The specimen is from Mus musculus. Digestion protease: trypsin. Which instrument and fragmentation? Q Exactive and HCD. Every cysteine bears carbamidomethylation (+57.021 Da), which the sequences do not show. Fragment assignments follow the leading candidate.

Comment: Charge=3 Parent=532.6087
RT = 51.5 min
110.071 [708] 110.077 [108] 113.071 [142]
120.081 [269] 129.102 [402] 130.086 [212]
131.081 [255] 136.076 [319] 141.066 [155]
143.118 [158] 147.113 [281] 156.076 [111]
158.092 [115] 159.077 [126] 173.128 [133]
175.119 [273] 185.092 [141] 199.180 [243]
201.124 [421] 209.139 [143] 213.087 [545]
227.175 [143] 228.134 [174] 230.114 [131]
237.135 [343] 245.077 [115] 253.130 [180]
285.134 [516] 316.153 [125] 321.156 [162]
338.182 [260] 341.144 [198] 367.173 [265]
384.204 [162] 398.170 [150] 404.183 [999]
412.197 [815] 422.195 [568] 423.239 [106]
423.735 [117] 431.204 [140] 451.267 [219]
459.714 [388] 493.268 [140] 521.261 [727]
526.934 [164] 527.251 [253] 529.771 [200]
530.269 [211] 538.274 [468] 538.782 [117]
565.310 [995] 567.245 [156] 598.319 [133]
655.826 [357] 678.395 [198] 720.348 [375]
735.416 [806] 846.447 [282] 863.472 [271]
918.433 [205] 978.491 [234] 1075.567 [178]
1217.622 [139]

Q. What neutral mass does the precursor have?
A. Result 1594.804 Da; calc: (m/z − 1.00728) × 3.

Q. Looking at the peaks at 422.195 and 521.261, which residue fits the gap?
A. The spacing comes out at 99.066. That corresponds to valine (V), residue mass 99.068.

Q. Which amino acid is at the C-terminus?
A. Arginine, R.

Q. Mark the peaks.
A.
ion	m/z
y1 +R	175.12
y2 +Y	338.18
y3 +I	451.27
y4 +N	565.31
y5 +I	678.40
y6 +G	735.42
y7 +Q	863.47
y8 +D	978.49
y9 +P	1075.57
y9++	538.27
b2 +HF	285.13
b3 +H	422.20
b4 +V	521.26
b6++ +PD	367.17
b7++ +Q	431.20
b8 +G	918.43
b8++	459.71
y1-NH3	158.09
y2-NH3	321.16
y7-NH3	846.45
y9-NH3++	529.77
b3-H2O	404.18
a4	493.27
precursor-NH3+++	526.93
int PD-CO	185.09
int HV-CO	209.14
int PD	213.09
int IN	228.13
int HV	237.14
int PDQ	341.14
int FHV	384.20
int PDQG	398.17
immonium H	110.07
immonium F	120.08
immonium Y	136.08
y9-NH3++ M+1	530.27

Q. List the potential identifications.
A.
1. HFHVPDQGINIYR: 0.99

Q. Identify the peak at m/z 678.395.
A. The peak at m/z 678.395 comes from y5, that is, the last 5 residues (INIYR), charge 1+.

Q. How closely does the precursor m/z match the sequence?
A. We calculate m/z 532.6074, so the error is +2.4 ppm.